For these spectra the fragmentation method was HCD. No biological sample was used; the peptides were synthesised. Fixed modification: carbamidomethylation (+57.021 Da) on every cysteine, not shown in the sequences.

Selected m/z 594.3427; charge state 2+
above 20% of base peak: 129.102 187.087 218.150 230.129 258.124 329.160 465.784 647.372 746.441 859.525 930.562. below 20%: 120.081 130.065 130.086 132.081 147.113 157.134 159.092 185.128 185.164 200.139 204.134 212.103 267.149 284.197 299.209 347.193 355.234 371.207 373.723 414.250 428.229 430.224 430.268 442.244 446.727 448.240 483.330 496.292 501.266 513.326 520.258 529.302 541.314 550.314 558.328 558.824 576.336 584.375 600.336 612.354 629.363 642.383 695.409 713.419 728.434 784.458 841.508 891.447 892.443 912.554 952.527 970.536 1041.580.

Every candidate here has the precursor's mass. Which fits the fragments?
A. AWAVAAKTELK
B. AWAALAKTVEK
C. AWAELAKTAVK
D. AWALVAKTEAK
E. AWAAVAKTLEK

D
Totals of matched b and y ions: 10 for A, 9 for B, 9 for C, 20 for D and 9 for E.

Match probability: 0.99
Fragment matches:
129.10	y1-H2O
130.09	y1-NH3
147.11	y1
157.13	internal AL-CO
159.09	W immonium
185.13	internal AL
200.14	y2-H2O
218.15	y2
230.13	a2
258.12	b2
284.20	internal ALV
299.21	internal VAK
329.16	b3
347.19	y3
355.23	internal ALVA
371.21	internal WAL
373.72	y7^2
414.25	a4
430.27	y8^2
442.24	b4
448.24	y4
465.78	y9^2
541.31	b5
550.31	y10-NH3^2
558.33	y5-H2O
558.82	y10^2
576.34	y5
612.35	b6
629.36	y6-H2O
647.37	y6
728.43	y7-H2O
746.44	y7
859.53	y8
912.55	y9-H2O
930.56	y9
952.53	b9-H2O
970.54	b9
1041.58	b10